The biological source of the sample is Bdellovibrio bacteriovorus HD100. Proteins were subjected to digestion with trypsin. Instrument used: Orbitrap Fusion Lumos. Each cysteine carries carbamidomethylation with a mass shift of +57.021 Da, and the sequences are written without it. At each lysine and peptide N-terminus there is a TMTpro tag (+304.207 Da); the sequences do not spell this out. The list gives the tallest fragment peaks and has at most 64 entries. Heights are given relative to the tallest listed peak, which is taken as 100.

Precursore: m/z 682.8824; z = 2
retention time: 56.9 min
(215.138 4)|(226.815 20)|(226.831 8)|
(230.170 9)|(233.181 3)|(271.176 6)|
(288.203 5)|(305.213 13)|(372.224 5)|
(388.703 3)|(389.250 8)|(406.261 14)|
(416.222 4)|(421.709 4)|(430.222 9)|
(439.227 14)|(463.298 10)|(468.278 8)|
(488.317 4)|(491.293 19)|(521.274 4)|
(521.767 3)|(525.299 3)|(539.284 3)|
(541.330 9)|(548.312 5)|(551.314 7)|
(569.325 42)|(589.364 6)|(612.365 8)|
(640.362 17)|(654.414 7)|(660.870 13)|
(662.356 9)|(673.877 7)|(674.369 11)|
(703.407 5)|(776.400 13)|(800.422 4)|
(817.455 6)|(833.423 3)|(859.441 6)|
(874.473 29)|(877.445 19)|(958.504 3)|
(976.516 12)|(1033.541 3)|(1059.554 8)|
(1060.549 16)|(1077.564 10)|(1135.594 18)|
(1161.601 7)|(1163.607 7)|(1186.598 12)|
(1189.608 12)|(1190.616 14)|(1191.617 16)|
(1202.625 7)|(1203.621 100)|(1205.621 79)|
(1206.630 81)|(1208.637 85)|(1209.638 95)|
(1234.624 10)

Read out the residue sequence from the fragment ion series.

For the precursor at m/z 682.8824 in charge state 2+, the neutral mass is 1363.750 Da.

Stepping through the y ions from the C-terminus, beginning from water plus a proton (19.018):
y2 288.203: +269.185 = a gap consistent with L/I + R
y3 389.250: +101.047 = T
y4 488.317: +99.067 = V
y5 589.364: +101.047 = T
y6 703.407: +114.043 = N
y7 817.455: +114.048 = N
y8 874.473: +57.018 = G
What is left from the last y ion to MH+: 490.28 = W with the terminal +304.21

Start at 1.007 (a proton) and follow the b series from the N-terminus:
b1 491.293: +490.286 = W with the terminal +304.21
b2 548.312: +57.019 = G
b3 662.356: +114.044 = N
b4 776.400: +114.044 = N
b5 877.445: +101.045 = T
b6 976.516: +99.071 = V
b7 1077.564: +101.048 = T
Mass difference, last b ion to MH+ minus H2O: 269.18 = a gap consistent with L/I + R

These steps get as far as WGNNTVT[269.185], leaving the gaps open.

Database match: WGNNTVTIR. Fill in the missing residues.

- IR: calculated 269.185, observed 269.185
Whole peptide: calculated 1363.753 Da, measured 1363.750.

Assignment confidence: 0.99
Fragment matches: 271.176 = y2-NH3, 288.203 = y2, 305.213 = cleaved tag, 372.224 = y3-NH3, 389.250 = y3, 463.298 = a1, 488.317 = y4, 491.293 = b1, 548.312 = b2, 589.364 = y5, 662.356 = b3, 673.877 = prec-H2O^2+, 674.369 = prec-NH3^2+, 703.407 = y6, 776.400 = b4, 800.422 = y7-NH3, 817.455 = y7, 859.441 = b5-H2O, 874.473 = y8, 877.445 = b5, 958.504 = b6-H2O, 976.516 = b6, 1059.554 = b7-H2O, 1077.564 = b7